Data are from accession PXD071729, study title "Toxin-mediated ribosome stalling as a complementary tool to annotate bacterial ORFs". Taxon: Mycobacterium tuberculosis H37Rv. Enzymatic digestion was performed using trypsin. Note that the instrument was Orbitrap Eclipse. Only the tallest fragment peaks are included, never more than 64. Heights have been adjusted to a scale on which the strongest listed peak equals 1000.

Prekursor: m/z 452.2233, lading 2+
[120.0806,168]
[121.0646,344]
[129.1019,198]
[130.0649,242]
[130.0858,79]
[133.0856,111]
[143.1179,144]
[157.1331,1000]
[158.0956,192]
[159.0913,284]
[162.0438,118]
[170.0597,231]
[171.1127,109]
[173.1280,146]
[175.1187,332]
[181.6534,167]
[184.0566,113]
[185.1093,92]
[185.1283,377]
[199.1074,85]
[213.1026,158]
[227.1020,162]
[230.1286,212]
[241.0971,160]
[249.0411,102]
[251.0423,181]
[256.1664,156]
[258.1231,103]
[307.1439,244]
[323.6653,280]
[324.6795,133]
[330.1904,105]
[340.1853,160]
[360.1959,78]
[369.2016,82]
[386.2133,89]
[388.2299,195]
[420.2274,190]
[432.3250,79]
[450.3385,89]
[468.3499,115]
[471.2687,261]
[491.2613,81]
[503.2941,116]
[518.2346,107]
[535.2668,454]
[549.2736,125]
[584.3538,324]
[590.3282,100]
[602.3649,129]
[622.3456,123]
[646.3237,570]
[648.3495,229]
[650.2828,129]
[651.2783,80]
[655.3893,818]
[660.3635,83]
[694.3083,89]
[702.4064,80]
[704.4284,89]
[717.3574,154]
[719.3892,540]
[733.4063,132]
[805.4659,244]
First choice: WAPELC(cam)K
Estimated confidence: 0.99
PTMs: carbamidomethylation on C6
Chemical formula: C41H62N10O11S
Calculated mass: 902.4320 Da
Matched intensity: 19%
Bond coverage: 5 of 6
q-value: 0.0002
Taxon: Mycobacterium tuberculosis
Order taken from the database: C6-K7
Ions assigned: y2 at 307.1439, y3 at 420.2274, y4 at 549.2736, y5 at 646.3237, y5++ at 323.6653, y6 at 717.3574, b2 at 258.1231, y1-H2O at 129.1019, y1-NH3 at 130.0858, a2 at 230.1286, Imm-W at 159.0913